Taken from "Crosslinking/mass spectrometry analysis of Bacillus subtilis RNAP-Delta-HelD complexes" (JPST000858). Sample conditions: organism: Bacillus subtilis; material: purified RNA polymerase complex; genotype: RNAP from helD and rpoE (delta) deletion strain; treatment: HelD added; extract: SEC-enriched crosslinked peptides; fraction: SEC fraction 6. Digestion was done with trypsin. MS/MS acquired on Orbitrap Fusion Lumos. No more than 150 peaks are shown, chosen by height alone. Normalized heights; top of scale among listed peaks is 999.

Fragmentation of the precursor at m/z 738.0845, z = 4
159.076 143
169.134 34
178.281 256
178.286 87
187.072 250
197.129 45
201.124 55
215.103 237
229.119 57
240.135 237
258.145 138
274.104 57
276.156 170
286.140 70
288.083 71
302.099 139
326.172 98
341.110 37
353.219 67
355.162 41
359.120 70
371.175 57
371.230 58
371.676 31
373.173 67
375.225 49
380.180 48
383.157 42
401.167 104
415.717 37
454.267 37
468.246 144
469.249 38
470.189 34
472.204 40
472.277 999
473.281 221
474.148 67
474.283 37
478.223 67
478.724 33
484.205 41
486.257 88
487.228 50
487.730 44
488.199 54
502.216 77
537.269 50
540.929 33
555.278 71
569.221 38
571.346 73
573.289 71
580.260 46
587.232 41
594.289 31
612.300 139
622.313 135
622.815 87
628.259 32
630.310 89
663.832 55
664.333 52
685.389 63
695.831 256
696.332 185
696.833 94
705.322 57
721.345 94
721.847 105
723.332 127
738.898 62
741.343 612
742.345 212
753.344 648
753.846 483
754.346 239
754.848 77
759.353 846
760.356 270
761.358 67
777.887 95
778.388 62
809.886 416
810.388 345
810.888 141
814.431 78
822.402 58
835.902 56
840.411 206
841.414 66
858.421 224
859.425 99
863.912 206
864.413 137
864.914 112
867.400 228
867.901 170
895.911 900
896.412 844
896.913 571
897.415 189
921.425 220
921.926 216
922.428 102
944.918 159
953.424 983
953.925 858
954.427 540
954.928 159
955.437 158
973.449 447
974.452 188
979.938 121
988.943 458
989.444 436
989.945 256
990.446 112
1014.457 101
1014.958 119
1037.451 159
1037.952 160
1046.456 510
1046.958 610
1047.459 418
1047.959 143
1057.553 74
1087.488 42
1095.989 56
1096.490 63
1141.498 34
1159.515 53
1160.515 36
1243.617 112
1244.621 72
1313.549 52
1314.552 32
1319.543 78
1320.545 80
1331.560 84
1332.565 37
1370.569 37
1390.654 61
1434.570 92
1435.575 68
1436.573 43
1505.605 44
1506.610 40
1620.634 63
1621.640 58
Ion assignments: 276.16 y2 +EK, 375.23 y3 +V, 472.28 y4 +P, 571.35 y5 +V, 685.39 y6 +N, 814.43 y7 +E, 1057.55 y9 +DK, 1243.62 y11 +GE, 622.31 y11 2+, 1390.65 y12 +M[Oxidation], 695.83 y12 2+, 753.34 y13 2+ +D, 809.89 y14 2+ +I, 867.40 y15 2+ +D, 895.91 y16 2+ +G, 953.42 y17 2+ +D, 988.94 y18 2+ +A, 1046.46 y19 2+ +D, 1095.99 y20 2+ +V, 258.15 b2 +EK, 371.23 b3 +L, 486.26 b4 +D, 573.29 b5 +S, 630.31 b6 +G, 759.35 b7 +E, 380.18 b7 2+, 858.42 b8 +V, 973.45 b9 +D, 487.23 b9 2+, 1159.52 b11 +AD, 580.26 b11 2+, 1331.56 b13 +GD, 454.27 y4-H2O, 663.83 y12-CH4SO 2+, 721.35 y13-CH4SO 2+, 777.89 y14-CH4SO 2+, 863.91 y16-CH4SO 2+, 921.43 y17-CH4SO 2+, 944.92 y17-NH3 2+, 979.94 y18-H2O 2+, 1014.46 y19-CH4SO 2+, 1037.45 y19-H2O 2+, 240.14 b2-H2O, 353.22 b3-H2O, 468.25 b4-H2O, 555.28 b5-H2O, 612.30 b6-H2O, 741.34 b7-H2O, 371.18 b7-H2O 2+, 840.41 b8-H2O, 478.22 b9-H2O 2+, 1141.50 b11-H2O, 1313.55 b13-H2O, 159.08 internal GE-CO, 169.13 internal VP-CO, 187.07 internal GE, 197.13 internal VP, 201.12 internal LD-CO, 215.10 internal VD, 229.12 internal LD, 274.10 internal SGE, 286.14 internal GEV, 288.08 internal DGD, 302.10 internal DAD, 326.17 internal PVE, 355.16 internal EDK-H2O, 359.12 internal DADG, 373.17 internal EDK, 401.17 internal GEVD, 502.22 internal EDKE, 371.68 b7-H2O 2+ isotope, 469.25 b4-H2O isotope, 473.28 y4 isotope, 474.28 y4 2nd isotope, 478.72 b9-H2O 2+ isotope, 487.73 b9 2+ isotope, 622.82 y11 2+ isotope, 664.33 y12-CH4SO 2+ isotope, 696.33 y12 2+ isotope, 696.83 y12 2+ 2nd isotope, 721.85 y13-CH4SO 2+ isotope, 742.35 b7-H2O isotope, 753.85 y13 2+ isotope, 754.35 y13 2+ 2nd isotope, 754.85 y13 2+ 3rd isotope, 760.36 b7 isotope, 761.36 b7 2nd isotope, 778.39 y14-CH4SO 2+ isotope, 810.39 y14 2+ isotope, 810.89 y14 2+ 2nd isotope, 841.41 b8-H2O isotope, 859.43 b8 isotope, 864.41 y16-CH4SO 2+ isotope, 864.91 y16-CH4SO 2+ 2nd isotope, 867.90 y15 2+ isotope, 896.41 y16 2+ isotope, 896.91 y16 2+ 2nd isotope, 897.42 y16 2+ 3rd isotope, 921.93 y17-CH4SO 2+ isotope, 922.43 y17-CH4SO 2+ 2nd isotope, 953.93 y17 2+ isotope, 954.43 y17 2+ 2nd isotope, 954.93 y17 2+ 3rd isotope, 974.45 b9 isotope, 989.44 y18 2+ isotope, 989.95 y18 2+ 2nd isotope, 990.45 y18 2+ 3rd isotope, 1014.96 y19-CH4SO 2+ isotope, 1037.95 y19-H2O 2+ isotope, 1046.96 y19 2+ isotope, 1047.46 y19 2+ 2nd isotope, 1047.96 y19 2+ 3rd isotope, 1096.49 y20 2+ isotope, 1160.52 b11 isotope, 1244.62 y11 isotope, 1314.55 b13-H2O isotope, 1332.57 b13 isotope
Candidate: EKLDSGEVDADGDIDM[Oxidation]GEDKENVPVEK
Posterior probability: 0.99
Calculated monoisotopic mass: 2948.3081 Da
Precursor error: +0.3 ppm
Intensity explained: 92%
Backbone bonds with an ion: 22 of 26
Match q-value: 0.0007
Observed mass: 2948.309 Da